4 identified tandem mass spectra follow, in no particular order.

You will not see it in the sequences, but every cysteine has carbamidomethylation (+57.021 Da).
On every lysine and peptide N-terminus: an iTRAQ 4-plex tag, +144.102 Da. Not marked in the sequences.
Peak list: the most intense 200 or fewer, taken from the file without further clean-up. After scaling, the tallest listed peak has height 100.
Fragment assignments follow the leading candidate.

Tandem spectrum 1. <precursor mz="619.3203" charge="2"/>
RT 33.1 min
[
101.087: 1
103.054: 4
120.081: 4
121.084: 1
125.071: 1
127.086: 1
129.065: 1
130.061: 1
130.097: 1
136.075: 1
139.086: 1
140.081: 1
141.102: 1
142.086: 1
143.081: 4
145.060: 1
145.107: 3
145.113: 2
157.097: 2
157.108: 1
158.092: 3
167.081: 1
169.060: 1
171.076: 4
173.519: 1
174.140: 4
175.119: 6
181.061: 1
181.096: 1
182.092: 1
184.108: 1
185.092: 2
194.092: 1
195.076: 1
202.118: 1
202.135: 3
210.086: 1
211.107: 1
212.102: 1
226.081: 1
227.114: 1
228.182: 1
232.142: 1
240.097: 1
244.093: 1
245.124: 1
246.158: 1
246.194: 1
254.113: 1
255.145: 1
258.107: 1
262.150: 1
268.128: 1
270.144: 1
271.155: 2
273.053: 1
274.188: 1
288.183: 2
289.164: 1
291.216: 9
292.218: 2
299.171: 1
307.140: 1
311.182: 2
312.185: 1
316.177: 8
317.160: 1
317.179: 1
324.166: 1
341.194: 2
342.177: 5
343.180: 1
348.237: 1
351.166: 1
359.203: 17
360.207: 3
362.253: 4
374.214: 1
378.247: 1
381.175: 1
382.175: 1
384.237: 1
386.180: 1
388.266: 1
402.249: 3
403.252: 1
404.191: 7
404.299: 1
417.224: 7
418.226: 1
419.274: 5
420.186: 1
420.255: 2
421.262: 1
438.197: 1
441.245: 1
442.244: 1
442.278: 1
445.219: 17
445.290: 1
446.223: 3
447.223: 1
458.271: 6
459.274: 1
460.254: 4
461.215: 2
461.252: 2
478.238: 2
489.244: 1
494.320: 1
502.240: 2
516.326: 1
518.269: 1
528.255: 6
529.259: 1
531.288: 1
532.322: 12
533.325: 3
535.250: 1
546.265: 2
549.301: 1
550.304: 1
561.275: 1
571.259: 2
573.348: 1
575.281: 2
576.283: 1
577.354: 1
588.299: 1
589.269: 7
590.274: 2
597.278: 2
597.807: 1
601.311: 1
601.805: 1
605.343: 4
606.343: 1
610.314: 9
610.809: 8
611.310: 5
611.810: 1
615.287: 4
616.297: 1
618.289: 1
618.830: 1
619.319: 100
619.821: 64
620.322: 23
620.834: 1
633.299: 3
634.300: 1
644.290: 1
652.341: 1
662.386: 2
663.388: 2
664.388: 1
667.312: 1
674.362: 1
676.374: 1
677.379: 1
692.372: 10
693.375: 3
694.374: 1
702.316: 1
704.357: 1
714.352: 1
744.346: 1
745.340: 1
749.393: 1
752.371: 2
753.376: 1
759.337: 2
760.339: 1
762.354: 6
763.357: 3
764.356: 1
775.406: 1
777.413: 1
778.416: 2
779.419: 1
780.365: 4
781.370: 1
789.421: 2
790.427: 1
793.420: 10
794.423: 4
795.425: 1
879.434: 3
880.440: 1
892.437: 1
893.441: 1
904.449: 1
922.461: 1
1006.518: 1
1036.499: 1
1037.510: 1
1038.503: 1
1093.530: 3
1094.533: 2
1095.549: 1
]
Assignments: [(175.119, "y1+ +R"), (262.150, "y2+ +S"), (359.203, "y3+ +P"), (458.271, "y4+ +V"), (605.343, "y5+ +F"), (692.372, "y6+ +S"), (793.420, "y7+ +T"), (922.461, "y8+ +E"), (1036.499, "y9+ +N"), (202.135, "b1+ +G"), (316.177, "b2+ +N"), (445.219, "b3+ +E"), (546.265, "b4+ +T"), (633.299, "b5+ +S"), (780.365, "b6+ +F"), (879.434, "b7+ +V"), (157.108, "y1-H2O+"), (158.092, "y1-NH3+"), (245.124, "y2-NH3+"), (341.194, "y3-H2O+"), (342.177, "y3-NH3+"), (441.245, "y4-NH3+"), (674.362, "y6-H2O+"), (775.406, "y7-H2O+"), (904.449, "y8-H2O+"), (528.255, "b4-H2O+"), (615.287, "b5-H2O+"), (762.354, "b6-H2O+"), (288.183, "a2+"), (417.224, "a3+"), (518.269, "a4+"), (752.371, "a6+"), (610.314, "parent-H2O++"), (619.319, "parent++"), (157.097, "int PS-CO"), (167.081, "int PS-H2O"), (185.092, "int PS"), (226.081, "int NE-H2O"), (244.093, "int NE"), (120.081, "F immonium"), (121.084, "F immonium iso1"), (317.179, "b2+ iso1"), (343.180, "y3-NH3+ iso1"), (360.207, "y3+ iso1"), (418.226, "a3+ iso1"), (446.223, "b3+ iso1"), (447.223, "b3+ iso2"), (459.274, "y4+ iso1"), (529.259, "b4-H2O+ iso1"), (606.343, "y5+ iso1"), (619.821, "parent++ iso1"), (620.322, "parent++ iso2"), (634.300, "b5+ iso1"), (693.375, "y6+ iso1"), (694.374, "y6+ iso2"), (753.376, "a6+ iso1"), (763.357, "b6-H2O+ iso1"), (764.356, "b6-H2O+ iso2"), (781.370, "b6+ iso1"), (794.423, "y7+ iso1"), (795.425, "y7+ iso2"), (880.440, "b7+ iso1"), (1037.510, "y9+ iso1")]
Possible sequences: {"GNETSFVPSR": 0.99}
Molecular formula: C50[13C]3H84N15[15N]O18 | Share of listed intensity explained: 65% | Bond coverage: 9 of 9 | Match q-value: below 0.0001 | From protein: Myosin-11 (MYH11, P35749)

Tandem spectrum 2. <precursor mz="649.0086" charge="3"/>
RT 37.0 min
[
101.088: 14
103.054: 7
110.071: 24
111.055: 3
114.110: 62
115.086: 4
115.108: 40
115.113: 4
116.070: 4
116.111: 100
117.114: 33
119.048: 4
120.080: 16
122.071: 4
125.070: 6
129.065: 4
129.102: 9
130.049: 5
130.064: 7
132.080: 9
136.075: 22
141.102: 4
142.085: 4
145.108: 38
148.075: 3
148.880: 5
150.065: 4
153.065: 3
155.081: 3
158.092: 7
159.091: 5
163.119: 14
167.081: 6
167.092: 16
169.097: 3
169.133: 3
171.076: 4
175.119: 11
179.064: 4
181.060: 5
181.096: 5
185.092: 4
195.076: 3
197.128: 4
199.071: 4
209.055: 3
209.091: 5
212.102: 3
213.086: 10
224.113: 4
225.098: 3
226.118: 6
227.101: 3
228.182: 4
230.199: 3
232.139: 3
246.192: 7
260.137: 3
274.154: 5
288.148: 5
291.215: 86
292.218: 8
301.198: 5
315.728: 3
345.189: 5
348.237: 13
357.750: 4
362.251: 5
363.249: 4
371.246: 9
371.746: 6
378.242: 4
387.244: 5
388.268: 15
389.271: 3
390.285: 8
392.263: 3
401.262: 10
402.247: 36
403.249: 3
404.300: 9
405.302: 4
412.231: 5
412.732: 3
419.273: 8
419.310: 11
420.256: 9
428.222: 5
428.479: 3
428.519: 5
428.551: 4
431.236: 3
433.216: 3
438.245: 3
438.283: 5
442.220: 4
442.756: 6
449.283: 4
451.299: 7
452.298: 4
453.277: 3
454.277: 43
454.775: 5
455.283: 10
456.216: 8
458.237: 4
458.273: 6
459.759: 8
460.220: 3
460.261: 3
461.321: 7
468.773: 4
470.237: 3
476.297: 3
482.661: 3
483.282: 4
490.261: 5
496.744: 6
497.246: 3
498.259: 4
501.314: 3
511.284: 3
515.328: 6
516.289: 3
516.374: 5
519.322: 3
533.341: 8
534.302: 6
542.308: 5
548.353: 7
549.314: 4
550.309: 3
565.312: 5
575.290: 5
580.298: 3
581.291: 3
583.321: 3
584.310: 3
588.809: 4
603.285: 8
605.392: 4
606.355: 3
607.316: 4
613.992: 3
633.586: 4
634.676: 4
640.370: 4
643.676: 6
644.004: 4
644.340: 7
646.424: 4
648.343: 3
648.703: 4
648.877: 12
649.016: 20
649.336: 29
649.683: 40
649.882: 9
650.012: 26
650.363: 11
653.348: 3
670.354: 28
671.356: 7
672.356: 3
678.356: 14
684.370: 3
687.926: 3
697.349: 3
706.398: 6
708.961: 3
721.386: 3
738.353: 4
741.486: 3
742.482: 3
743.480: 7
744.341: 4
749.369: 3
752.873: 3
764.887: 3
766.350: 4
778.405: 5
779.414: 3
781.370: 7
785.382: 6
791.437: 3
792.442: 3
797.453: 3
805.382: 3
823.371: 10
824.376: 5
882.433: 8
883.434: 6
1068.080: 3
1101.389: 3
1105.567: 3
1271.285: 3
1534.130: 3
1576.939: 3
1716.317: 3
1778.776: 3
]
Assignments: [(291.215, "y1+ +K"), (390.285, "y2+ +V"), (519.322, "y3+ +E"), (721.386, "y5+ +SD"), (778.405, "y6+ +G"), (458.237, "y7++ +H"), (274.154, "b1+ +E"), (345.189, "b2+ +A"), (458.273, "b3+ +L"), (584.310, "b10++"), (501.314, "y3-H2O+"), (640.370, "b5-H2O+"), (110.071, "H immonium"), (145.108, "tag ion"), (114.110, "reporter ion"), (115.108, "reporter ion"), (115.113, "reporter ion"), (116.111, "reporter ion"), (117.114, "reporter ion"), (292.218, "y1+ iso1"), (779.414, "y6+ iso1")]
Possible sequences: {"EALLSSAVDHGSDEVK": 0.90}
Molecular formula: C77[13C]6H137N21[15N]2O30 | Share of listed intensity explained: 29% | Bond coverage: 9 of 15 | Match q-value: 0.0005 | From protein: T-complex protein 1 subunit beta (CCT2, P78371)

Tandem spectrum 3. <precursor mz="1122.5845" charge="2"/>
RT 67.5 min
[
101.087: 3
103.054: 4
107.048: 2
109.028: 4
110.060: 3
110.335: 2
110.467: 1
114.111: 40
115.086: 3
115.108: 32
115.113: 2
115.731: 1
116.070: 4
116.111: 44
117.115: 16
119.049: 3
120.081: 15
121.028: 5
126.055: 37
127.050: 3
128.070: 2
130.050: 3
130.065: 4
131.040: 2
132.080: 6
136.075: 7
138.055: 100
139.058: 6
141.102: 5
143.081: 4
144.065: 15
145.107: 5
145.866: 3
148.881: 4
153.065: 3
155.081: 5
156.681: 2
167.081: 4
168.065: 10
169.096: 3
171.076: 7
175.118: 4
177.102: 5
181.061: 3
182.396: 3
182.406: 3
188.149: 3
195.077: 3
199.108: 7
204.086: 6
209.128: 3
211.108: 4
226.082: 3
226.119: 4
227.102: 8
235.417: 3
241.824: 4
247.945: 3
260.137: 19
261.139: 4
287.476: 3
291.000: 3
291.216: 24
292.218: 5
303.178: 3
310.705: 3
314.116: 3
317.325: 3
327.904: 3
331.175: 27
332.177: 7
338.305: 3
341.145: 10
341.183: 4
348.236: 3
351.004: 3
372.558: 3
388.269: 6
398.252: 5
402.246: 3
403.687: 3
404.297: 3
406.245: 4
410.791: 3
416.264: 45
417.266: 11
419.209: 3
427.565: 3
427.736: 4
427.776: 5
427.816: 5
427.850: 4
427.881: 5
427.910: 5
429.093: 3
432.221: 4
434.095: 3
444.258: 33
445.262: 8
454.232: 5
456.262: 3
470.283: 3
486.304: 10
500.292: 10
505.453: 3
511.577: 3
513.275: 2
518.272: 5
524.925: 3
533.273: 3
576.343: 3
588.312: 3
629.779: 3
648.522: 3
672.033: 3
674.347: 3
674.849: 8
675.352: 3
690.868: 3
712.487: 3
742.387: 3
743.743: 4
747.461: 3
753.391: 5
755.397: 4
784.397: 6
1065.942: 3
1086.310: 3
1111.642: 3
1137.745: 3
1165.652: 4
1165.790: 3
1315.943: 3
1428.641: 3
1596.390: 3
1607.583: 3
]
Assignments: [(291.216, "y1+ +K"), (406.245, "y2+ +D"), (753.391, "y5+ +FAE"), (674.347, "y11++"), (260.137, "b1+ +D"), (331.175, "b2+ +A"), (444.258, "b3+ +I"), (784.397, "b6+ +PEN"), (588.312, "y4-H2O+"), (303.178, "a2+"), (416.264, "a3+"), (341.145, "int PEN"), (454.232, "int IPEN"), (120.081, "F immonium"), (114.111, "reporter ion"), (115.108, "reporter ion"), (115.113, "reporter ion"), (116.111, "reporter ion"), (117.115, "reporter ion"), (261.139, "b1+ iso1"), (292.218, "y1+ iso1"), (332.177, "b2+ iso1"), (417.266, "a3+ iso1"), (445.262, "b3+ iso1")]
Possible sequences: {"DAIPENLPPLTADFAEDK": 0.90}
Molecular formula: C95[13C]6H158N22[15N]2O33 | Share of listed intensity explained: 40% | Bond coverage: 8 of 17 | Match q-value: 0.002 | From protein: Albumin (ALB, P02769)

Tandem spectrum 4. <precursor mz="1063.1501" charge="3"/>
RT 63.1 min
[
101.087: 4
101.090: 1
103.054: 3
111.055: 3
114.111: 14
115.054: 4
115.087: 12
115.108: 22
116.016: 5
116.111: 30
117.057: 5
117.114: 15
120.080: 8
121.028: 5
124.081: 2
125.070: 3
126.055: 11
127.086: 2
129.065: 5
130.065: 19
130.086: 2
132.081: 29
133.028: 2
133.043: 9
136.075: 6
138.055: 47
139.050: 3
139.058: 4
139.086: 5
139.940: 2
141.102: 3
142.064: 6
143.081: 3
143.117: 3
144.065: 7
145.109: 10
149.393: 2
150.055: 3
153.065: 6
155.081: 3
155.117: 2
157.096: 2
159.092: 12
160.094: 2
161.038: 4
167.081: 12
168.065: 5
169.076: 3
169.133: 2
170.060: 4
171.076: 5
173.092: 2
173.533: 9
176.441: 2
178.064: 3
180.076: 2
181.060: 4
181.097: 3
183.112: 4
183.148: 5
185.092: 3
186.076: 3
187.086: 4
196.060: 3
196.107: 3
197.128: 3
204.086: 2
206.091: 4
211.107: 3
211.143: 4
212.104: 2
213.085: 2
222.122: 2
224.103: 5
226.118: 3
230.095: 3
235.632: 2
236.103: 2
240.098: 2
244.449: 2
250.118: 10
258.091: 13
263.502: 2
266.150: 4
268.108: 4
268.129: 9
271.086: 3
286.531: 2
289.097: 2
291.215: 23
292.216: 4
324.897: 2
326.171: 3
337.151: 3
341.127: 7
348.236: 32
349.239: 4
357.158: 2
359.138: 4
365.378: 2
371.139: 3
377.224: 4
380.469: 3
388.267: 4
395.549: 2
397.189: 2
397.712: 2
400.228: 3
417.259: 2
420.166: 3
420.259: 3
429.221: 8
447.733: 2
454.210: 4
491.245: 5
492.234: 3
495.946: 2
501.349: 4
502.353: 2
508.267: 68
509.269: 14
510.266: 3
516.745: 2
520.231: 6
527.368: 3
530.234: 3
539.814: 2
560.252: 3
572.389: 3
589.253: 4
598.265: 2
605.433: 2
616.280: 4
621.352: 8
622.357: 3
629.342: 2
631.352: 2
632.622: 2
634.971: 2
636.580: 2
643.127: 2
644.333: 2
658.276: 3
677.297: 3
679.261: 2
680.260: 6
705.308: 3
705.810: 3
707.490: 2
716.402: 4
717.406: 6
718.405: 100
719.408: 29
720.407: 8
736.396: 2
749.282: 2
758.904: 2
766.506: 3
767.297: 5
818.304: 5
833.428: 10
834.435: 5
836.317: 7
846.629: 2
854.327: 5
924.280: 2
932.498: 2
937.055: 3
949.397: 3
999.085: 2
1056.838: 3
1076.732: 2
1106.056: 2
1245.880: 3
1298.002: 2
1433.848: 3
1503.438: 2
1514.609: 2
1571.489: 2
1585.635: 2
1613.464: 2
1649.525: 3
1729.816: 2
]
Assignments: [(291.215, "y1+ +K"), (348.236, "y2+ +G"), (508.267, "y3+ +C"), (621.352, "y4+ +I"), (718.405, "y5+ +P"), (833.428, "y6+ +D"), (932.498, "y7+ +V"), (520.231, "b3+ +SQC"), (680.260, "b4+ +C"), (767.297, "b5+ +S"), (854.327, "b6+ +S"), (491.245, "y3-NH3+"), (749.282, "b5-H2O+"), (836.317, "b6-H2O+"), (949.397, "b7-H2O+"), (492.234, "a3+"), (326.171, "int DPI"), (341.127, "int PCT-H2O"), (359.138, "int PCT"), (133.043, "C(cam) immonium"), (159.092, "W immonium"), (145.109, "tag ion"), (114.111, "reporter ion"), (115.108, "reporter ion"), (116.111, "reporter ion"), (117.114, "reporter ion"), (160.094, "W immonium iso1"), (292.216, "y1+ iso1"), (349.239, "y2+ iso1"), (509.269, "y3+ iso1"), (622.357, "y4+ iso1"), (719.408, "y5+ iso1"), (720.407, "y5+ iso2"), (834.435, "y6+ iso1")]
Possible sequences: {"SQCCSSLGAAWGSPCTLCQVDPICGK": 0.90}
Molecular formula: C125[13C]6H211N37[15N]2O43S5 | Share of listed intensity explained: 45% | Bond coverage: 11 of 25 | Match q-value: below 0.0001 | From protein: Fibrillin-1 (FBN1, P35555)

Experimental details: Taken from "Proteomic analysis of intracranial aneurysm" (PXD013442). The sample was taken from Homo sapiens. The sample: material: brain vessel tissue; groups in itraq mix: control and three intracranial aneurysm subgroups (pooled). Proteolysis: trypsin. Instrument: LTQ Orbitrap, HCD.